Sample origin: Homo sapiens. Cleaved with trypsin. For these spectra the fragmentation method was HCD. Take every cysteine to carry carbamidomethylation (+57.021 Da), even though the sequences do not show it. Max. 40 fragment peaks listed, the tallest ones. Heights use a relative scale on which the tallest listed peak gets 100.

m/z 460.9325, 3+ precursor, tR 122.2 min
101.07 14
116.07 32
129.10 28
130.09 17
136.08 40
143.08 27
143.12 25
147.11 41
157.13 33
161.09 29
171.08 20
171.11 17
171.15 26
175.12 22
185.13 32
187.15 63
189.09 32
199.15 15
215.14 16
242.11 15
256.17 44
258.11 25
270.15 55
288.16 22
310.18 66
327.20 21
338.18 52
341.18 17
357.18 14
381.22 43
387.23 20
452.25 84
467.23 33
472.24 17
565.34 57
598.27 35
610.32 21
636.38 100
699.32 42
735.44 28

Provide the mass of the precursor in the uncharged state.
Using (m/z − 1.00728) × 3, the mass is 1379.776 Da.

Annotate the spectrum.
147.11 y1
310.18 y2
381.22 y3
452.25 y4
565.34 y5
636.38 y6
735.44 y7
189.09 b2
288.16 b3
387.23 b4
129.10 y1-H2O
130.09 y1-NH3
171.08 b2-H2O
270.15 b3-H2O
161.09 a2
143.08 AA internal
143.12 AV-CO internal
157.13 AL-CO internal
171.11 AV internal
171.15 VV-CO internal
185.13 AL internal
199.15 VV internal
256.17 ALA internal
327.20 ALAA internal
136.08 Y immonium

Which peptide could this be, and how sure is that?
{"STVVSTAVALAAYK": "99%"}
Another precursor seems to contribute: TLQEVLTMEYR, 3+, precursor 461.57. Ions: y1 175.12, b2 215.14, y2 338.18, y3 467.23, b4 472.24, y4 598.27, y5 699.32